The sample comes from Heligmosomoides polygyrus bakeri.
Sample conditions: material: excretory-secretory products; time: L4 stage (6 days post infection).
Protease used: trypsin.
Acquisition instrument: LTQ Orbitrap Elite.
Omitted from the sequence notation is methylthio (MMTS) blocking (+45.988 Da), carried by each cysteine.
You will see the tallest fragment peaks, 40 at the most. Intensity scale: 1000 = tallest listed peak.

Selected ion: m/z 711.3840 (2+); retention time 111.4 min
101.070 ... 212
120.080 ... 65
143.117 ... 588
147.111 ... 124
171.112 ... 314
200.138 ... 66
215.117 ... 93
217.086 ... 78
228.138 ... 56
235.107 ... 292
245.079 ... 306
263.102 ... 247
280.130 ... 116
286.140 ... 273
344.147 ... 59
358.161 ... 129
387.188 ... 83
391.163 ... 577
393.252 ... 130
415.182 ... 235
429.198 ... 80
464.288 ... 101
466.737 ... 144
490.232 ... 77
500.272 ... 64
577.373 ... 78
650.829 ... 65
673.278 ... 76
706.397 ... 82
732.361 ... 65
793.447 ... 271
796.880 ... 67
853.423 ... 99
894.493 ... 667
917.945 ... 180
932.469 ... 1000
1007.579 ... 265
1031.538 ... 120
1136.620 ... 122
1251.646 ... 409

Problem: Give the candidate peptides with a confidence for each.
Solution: AVDELTSELAFVK (prob. 90%)

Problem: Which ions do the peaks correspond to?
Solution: 120.08 (imm F); 143.12 (a2); 147.11 (y1); 171.11 (b2); 245.08 (int(DE)); 286.14 (b3); 344.15 (int(VDE)); 358.16 (int(DEL)); 387.19 (a4); 393.25 (y3); 415.18 (b4); 464.29 (y4); 577.37 (y5); 793.45 (y7); 894.49 (y8); 1007.58 (y9); 1136.62 (y10); 1251.65 (y11)